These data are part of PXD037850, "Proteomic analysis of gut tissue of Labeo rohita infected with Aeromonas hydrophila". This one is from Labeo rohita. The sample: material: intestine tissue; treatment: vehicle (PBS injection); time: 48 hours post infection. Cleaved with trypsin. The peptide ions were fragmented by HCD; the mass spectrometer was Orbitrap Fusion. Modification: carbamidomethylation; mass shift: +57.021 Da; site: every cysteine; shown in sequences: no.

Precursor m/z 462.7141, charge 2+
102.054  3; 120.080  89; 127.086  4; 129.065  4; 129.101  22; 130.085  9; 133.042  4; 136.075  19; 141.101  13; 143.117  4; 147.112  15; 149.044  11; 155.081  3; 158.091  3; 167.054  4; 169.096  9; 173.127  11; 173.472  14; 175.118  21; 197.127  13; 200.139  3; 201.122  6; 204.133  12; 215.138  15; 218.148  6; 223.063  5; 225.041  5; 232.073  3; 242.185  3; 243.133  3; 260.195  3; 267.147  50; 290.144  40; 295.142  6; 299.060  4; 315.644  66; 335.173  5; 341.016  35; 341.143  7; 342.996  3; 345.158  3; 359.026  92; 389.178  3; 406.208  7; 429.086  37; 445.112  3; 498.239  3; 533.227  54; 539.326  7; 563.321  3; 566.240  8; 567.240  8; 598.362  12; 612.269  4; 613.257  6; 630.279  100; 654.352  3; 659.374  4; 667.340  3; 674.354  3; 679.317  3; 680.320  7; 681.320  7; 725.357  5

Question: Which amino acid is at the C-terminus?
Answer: It is arginine (R).

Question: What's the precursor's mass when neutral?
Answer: 923.414 Da, where the mass equals 2 times (m/z − 1.00728).

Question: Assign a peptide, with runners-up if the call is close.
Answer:
1. FFPAGDDR, probability 0.95

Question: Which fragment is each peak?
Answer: 175.118 [y1+ +R]; 290.144 [y2+ +D]; 533.227 [y5+ +AGD]; 630.279 [y6+ +P]; 315.644 [y6++]; 389.178 [y7++ +F]; 295.142 [b2+ +FF]; 158.091 [y1-NH3+]; 612.269 [y6-H2O+]; 613.257 [y6-NH3+]; 267.147 [a2+]; 129.065 [internal AG]; 141.101 [internal PA-CO]; 169.096 [internal PA]; 341.143 [internal PAGD]; 120.080 [imm. F]

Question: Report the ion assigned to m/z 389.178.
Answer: The signal at m/z 389.178 corresponds to y7++, namely the last 7 residues (FPAGDDR), charge 2+.